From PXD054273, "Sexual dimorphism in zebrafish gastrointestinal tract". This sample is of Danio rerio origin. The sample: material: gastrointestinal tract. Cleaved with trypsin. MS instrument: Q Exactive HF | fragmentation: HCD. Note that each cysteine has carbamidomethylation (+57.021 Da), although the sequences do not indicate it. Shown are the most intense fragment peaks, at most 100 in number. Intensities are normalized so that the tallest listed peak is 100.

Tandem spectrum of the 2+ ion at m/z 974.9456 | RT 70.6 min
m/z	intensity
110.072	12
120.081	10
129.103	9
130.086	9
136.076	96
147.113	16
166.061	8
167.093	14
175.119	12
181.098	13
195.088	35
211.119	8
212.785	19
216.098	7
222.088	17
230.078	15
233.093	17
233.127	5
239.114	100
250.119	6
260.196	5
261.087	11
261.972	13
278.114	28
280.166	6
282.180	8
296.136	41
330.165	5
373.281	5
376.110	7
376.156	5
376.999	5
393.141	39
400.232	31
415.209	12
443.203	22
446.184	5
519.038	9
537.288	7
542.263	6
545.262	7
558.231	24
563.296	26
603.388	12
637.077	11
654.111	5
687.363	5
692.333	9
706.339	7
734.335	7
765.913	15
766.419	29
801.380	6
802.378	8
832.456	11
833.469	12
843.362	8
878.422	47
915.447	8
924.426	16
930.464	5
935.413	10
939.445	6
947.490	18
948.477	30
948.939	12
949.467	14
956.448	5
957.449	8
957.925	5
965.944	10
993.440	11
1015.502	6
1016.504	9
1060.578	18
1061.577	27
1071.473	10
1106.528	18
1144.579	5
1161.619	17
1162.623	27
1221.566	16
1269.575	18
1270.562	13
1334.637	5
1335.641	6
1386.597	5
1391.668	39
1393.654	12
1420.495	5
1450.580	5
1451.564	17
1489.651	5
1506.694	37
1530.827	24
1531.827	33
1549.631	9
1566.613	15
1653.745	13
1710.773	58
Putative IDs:
* THGFDGLDLDWEYPGAR (prob. 0.99)
Modifications: none
Molecular formula: C88H121N23O28
Theoretical neutral mass: 1947.8751 Da
Precursor mass error: +0.8 ppm
Bonds covered: 14 of 16
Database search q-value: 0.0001
Observed mass: 1947.877 Da
Peaks accounted for:
immonium H 110.07
immonium F 120.08
immonium Y 136.08
internal-HG-CO 167.09
y1 175.12
internal-HG 195.09
a2 211.12
b2 239.11
b3 296.14
y4 400.23
a4 415.21
b4 443.20
y9-NH3++ 545.26
b5 558.23
y5 563.30
y6 692.33
b8 843.36
y7 878.42
y16++ 924.43
b9 956.45
precursor-H2O++ 965.94
y8 993.44
b10 1071.47
y9 1106.53
y10 1221.57
y11 1334.64
y11 iso1 1335.64
b12 1386.60
y12 1391.67
y13-NH3 1489.65
y13 1506.69
y14 1653.75
y15 1710.77